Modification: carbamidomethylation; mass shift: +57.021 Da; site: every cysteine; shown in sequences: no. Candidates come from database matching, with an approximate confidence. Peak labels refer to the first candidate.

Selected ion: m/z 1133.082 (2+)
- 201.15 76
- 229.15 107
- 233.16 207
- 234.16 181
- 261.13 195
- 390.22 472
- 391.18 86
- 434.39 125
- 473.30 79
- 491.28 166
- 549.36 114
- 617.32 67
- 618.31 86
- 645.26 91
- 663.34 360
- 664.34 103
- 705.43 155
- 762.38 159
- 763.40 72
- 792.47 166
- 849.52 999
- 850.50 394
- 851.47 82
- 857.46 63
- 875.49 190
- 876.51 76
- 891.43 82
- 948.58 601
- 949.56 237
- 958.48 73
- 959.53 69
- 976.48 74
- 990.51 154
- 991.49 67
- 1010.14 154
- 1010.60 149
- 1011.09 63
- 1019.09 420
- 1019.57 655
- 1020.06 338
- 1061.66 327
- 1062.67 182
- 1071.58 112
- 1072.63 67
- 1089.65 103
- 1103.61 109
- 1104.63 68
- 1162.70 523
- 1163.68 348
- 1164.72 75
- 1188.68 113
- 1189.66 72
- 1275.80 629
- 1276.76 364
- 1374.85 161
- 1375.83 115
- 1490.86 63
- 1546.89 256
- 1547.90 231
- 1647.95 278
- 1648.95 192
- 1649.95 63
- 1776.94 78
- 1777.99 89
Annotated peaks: 234.16 (y2+ +SK); 434.39 (y4+ +TV); 549.36 (y5+ +D); 705.43 (y7+ +GV); 792.47 (y8+ +S); 849.52 (y9+ +G); 948.58 (y10+ +V); 1061.66 (y11+ +L); 1162.70 (y12+ +T); 1275.80 (y13+ +L); 1374.85 (y14+ +V); 1546.89 (y16+ +GD); 1647.95 (y17+ +T); 1776.94 (y18+ +E); 1019.09 (y20++ +PY); 229.15 (b2+ +VE); 618.31 (b5+ +PYE); 891.43 (b8+ +TGD); 990.51 (b9+ +V); 1103.61 (b10+ +L); 1010.14 (y20-H2O++); 201.15 (a2+); 850.50 (y9+ 13C); 949.56 (y10+ 13C); 991.49 (b9+ 13C); 1062.67 (y11+ 13C); 1104.63 (b10+ 13C); 1163.68 (y12+ 13C); 1276.76 (y13+ 13C); 1375.83 (y14+ 13C); 1547.90 (y16+ 13C); 1648.95 (y17+ 13C); 1777.99 (y18+ 13C)
Best hit: VEPYETGDVLTLVGSGVDTVSK (almost certain)
Modified residues: none
Protein: Uncharacterized protein (Nmar_1328, A9A2I5)
Precursor neutral mass: 2264.149 Da
Residues whose order the peaks leave open: V1-E2, P3-Y4, G7-D8, G16-V17, T19-V20, S21-K22

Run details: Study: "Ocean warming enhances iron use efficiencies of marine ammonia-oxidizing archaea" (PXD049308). The analysed material came from Nitrosopumilus maritimus SCM1. Conditions of this sample: strain: SCM1; material: whole cells; medium: trace metal clean medium with 1 mM ammonia. The proteins underwent trypsin digestion. The data come from Orbitrap Fusion. The fragment scans are low resolution (about ±0.5 m/z).